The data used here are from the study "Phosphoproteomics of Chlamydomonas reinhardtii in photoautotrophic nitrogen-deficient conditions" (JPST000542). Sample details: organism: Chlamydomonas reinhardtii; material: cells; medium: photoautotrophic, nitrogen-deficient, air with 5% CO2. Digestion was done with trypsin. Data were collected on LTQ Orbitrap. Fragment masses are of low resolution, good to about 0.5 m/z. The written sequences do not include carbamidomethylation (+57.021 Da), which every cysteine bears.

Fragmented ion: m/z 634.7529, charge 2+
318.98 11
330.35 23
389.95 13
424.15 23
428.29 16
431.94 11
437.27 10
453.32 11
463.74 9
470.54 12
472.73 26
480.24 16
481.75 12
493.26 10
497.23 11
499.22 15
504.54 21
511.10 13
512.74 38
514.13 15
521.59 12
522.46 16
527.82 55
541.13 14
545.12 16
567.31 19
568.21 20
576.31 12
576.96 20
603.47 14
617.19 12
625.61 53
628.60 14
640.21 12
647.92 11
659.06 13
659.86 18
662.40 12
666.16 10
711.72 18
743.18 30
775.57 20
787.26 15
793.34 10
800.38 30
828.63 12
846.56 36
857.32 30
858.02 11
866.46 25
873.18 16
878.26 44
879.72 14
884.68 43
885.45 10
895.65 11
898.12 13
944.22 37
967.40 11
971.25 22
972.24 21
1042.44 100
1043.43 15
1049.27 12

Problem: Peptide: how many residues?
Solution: Peptide length = 12 residues.

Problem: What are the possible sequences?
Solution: LLASM[Oxidation]AS[Phospho]AGS[Phospho]GK
Est. probability: 0.95
Other possibilities: n/a

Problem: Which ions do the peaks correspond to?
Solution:
330.35: y4-H3PO4
428.29: y4
499.22: y5
568.21: y6-H3PO4
603.47: b6
625.61: precursor-H2O++
666.16: y6
800.38: b9-H3PO4
884.68: y8
967.40: b10-H3PO4
971.25: y9
1042.44: y10
1043.43: y10 iso1

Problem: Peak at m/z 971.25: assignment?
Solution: m/z 971.25 is y9: the last 9 residues (SMASAGSGK), charge 1+.

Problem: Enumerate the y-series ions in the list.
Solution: y4, y5, y6, y8, y9 and y10.

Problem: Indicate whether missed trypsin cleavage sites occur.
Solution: No missed cleavages.